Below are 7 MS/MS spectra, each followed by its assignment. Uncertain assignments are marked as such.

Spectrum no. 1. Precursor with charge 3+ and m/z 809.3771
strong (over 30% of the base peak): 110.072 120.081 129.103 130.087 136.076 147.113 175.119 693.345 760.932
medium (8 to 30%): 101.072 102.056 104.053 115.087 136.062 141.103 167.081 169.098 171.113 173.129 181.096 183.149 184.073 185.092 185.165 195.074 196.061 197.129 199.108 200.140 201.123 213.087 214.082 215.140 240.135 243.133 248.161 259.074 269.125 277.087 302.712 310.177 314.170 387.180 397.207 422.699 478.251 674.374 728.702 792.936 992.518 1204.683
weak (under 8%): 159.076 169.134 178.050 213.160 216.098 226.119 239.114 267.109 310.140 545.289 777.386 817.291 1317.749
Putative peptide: SGS[Phospho]MSQNAHEIAEALRAPVSYK
Confidence: toss-up
Not ruled out: S[Phospho]GSMSQNAHEIAEALRAPVSYK - toss-up
Explained peaks for the first candidate: [(147.113, "y1"), (310.177, "y2"), (397.207, "y3"), (199.108, "y3++"), (1317.749, "y12"), (992.518, "y18++"), (129.103, "y1-H2O"), (130.087, "y1-NH3"), (214.082, "b3-H3PO4"), (314.170, "int EIA"), (101.072, "imm Q"), (102.056, "imm E"), (104.053, "imm M"), (110.072, "imm H"), (136.076, "imm Y")]

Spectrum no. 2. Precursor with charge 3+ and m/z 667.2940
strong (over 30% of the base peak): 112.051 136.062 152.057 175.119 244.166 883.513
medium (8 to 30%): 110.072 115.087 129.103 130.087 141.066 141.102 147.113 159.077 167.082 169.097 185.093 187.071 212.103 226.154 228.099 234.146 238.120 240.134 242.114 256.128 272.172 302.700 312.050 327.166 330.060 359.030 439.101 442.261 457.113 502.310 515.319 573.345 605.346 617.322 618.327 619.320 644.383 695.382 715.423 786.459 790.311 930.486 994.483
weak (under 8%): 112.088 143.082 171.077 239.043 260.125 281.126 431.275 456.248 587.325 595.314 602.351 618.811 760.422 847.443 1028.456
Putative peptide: SAS[Phospho]SS[Phospho]PNPSAAPAAAAAAGKR
Confidence: long shot
Not ruled out: S[Phospho]ASSS[Phospho]PNPSAAPAAAAAAGKR - long shot; SASS[Phospho]S[Phospho]PNPSAAPAAAAAAGKR - long shot; SAS[Phospho]S[Phospho]SPNPSAAPAAAAAAGKR - long shot
Explained peaks for the first candidate: [(175.119, "y1"), (431.275, "y4"), (502.310, "y5"), (573.345, "y6"), (644.383, "y7"), (715.423, "y8"), (786.459, "y9"), (883.513, "y10"), (442.261, "y10++"), (605.346, "y14++"), (159.077, "b2"), (141.066, "b2-H2O"), (228.099, "b3-H3PO4"), (238.120, "int PSA-H2O"), (240.134, "int AAP"), (256.128, "int PSA"), (327.166, "int PSAA"), (112.088, "imm R-NH3")]

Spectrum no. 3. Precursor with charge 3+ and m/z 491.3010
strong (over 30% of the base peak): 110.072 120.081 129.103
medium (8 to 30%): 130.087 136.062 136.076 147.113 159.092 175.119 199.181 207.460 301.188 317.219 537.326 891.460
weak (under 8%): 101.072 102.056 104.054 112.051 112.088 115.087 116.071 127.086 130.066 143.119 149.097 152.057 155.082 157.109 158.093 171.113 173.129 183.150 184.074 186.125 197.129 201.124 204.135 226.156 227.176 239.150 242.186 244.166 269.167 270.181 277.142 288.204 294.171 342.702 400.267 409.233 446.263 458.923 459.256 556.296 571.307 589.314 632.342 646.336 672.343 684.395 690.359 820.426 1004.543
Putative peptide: ILIKIASTWEGIK
Confidence: near certain
PTMs: none
Mass error: +0.1 ppm
Explained peaks: [(147.113, "y1"), (317.219, "y3"), (446.263, "y4"), (632.342, "y5"), (820.426, "y7"), (891.460, "y8"), (1004.543, "y9"), (227.176, "b2"), (129.103, "y1-H2O"), (130.087, "y1-NH3"), (242.186, "y2-H2O"), (199.181, "a2"), (102.056, "imm E"), (159.092, "imm W")]

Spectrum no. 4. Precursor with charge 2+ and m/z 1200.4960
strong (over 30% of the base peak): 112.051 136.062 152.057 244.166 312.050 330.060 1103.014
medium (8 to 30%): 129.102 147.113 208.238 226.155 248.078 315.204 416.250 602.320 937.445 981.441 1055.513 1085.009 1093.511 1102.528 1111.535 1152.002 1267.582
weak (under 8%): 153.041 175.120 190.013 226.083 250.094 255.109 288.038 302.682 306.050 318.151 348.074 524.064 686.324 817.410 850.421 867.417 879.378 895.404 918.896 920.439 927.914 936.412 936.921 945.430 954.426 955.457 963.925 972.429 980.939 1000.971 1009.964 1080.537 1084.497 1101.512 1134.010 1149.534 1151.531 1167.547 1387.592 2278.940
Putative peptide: NAS[Phospho]TDALRGS[Phospho]PDHTTNGETAPK
Confidence: toss-up
Not ruled out: NAST[Phospho]DALRGS[Phospho]PDHTTNGETAPK - long shot; NAS[Phospho]TDALRGSPDHT[Phospho]TNGETAPK - long shot; NASTDALRGS[Phospho]PDHT[Phospho]TNGETAPK - long shot
Explained peaks for the first candidate: [(147.113, "y1"), (244.166, "y2"), (315.204, "y3"), (416.250, "y4"), (602.320, "y6"), (817.410, "y8"), (1055.513, "y10"), (1267.582, "y12"), (129.102, "y1-H2O"), (226.155, "y2-H2O"), (255.109, "b3-H3PO4"), (879.378, "b17-H3PO4++")]

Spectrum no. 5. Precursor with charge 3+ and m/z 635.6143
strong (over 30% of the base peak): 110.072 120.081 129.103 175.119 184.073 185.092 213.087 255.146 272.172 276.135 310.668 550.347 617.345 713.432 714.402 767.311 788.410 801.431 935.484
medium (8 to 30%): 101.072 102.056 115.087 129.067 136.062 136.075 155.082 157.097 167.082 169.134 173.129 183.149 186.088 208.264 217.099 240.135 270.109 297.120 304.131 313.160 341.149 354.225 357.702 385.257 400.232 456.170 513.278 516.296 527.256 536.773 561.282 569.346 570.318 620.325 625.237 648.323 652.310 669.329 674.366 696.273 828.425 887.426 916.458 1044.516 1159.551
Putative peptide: SS[Phospho]FSLSGSHFNITMGPR
Confidence: toss-up
Not ruled out: S[Phospho]SFSLSGSHFNITMGPR - long shot; SSFS[Phospho]LSGSHFNITMGPR - long shot
Explained peaks for the first candidate: [(175.119, "y1"), (272.172, "y2"), (561.282, "y5"), (674.366, "y6"), (788.410, "y7"), (935.484, "y8"), (536.773, "y9++"), (652.310, "y12++"), (255.146, "y2-NH3"), (304.131, "b3-H3PO4"), (110.072, "imm H"), (120.081, "imm F")]

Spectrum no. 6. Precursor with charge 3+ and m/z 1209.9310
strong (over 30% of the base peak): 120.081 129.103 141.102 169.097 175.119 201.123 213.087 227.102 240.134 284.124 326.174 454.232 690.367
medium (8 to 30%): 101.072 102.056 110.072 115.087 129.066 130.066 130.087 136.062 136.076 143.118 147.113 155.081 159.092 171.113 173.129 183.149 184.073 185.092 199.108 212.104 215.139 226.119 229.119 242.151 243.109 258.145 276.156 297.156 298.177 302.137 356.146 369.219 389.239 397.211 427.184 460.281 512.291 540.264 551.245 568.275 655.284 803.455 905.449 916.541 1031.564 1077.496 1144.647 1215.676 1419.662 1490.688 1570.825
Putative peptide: KYGQSAGNVGDEGGVAPDIQNPEEALDLITEAIEK
Confidence: very likely
PTMs: none
Mass error: +3.4 ppm
Explained peaks: [(147.113, "y1"), (276.156, "y2"), (389.239, "y3"), (460.281, "y4"), (690.367, "y6"), (803.455, "y7"), (916.541, "y8"), (1031.564, "y9"), (1144.647, "y10"), (1215.676, "y11"), (1570.825, "y14"), (905.449, "b9"), (1077.496, "b11"), (1419.662, "b15"), (1490.688, "b16"), (129.103, "y1-H2O"), (130.087, "y1-NH3"), (258.145, "y2-H2O"), (130.066, "y2-NH3++"), (243.109, "int AGN"), (284.124, "int APD"), (302.137, "int TEA"), (326.174, "int PDI"), (356.146, "int PEE"), (397.211, "int APDI"), (427.184, "int PEEA"), (454.232, "int PDIQ"), (540.264, "int PEEAL"), (568.275, "int PDIQN"), (101.072, "imm Q"), (102.056, "imm E"), (136.076, "imm Y")]

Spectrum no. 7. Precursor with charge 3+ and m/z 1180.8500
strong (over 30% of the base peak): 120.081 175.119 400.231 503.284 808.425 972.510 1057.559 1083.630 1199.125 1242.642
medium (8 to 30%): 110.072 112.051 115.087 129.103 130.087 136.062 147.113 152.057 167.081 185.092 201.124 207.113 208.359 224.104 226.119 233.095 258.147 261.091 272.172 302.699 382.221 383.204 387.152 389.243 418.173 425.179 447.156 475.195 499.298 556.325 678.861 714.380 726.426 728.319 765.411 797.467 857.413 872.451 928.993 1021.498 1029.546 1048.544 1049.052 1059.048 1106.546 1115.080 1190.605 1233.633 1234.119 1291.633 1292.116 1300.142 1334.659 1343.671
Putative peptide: FS[Phospho]GGSGPSSDSPADGLSLQSTAGNRYS[Phospho]AGLGVPQR
Confidence: toss-up
Not ruled out: FSGGS[Phospho]GPSSDSPADGLSLQSTAGNRYS[Phospho]AGLGVPQR - toss-up; FSGGSGPS[Phospho]SDSPADGLSLQSTAGNRYS[Phospho]AGLGVPQR - long shot
Explained peaks for the first candidate: [(175.119, "y1"), (400.231, "y3"), (499.298, "y4"), (556.325, "y5"), (726.426, "y7"), (797.467, "y8"), (857.413, "y16++"), (1021.498, "y19++"), (1106.546, "y21++"), (1291.633, "y25++"), (382.221, "y3-H2O"), (383.204, "y3-NH3"), (1029.546, "y10-H3PO4"), (678.861, "y13-H3PO4++"), (714.380, "y14-H3PO4++"), (808.425, "y16-H3PO4++"), (872.451, "y17-H3PO4++"), (928.993, "y18-H3PO4++"), (972.510, "y19-H3PO4++"), (1057.559, "y21-H3PO4++"), (1115.080, "y22-H3PO4++"), (1199.125, "y24-H3PO4++"), (1242.642, "y25-H3PO4++"), (1300.142, "y26-H3PO4++"), (1343.671, "y27-H3PO4++"), (418.173, "b5-H3PO4"), (475.195, "b6-H3PO4"), (167.081, "int PS-H2O"), (185.092, "int PS"), (201.124, "int LS"), (226.119, "int PQ"), (258.147, "int GLS"), (387.152, "int PSSD"), (120.081, "imm F")]

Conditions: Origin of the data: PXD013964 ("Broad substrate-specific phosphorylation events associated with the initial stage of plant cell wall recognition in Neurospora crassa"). Sample source (organism): Neurospora crassa. Proteins were subjected to digestion with trypsin. The instrument used was Q Exactive.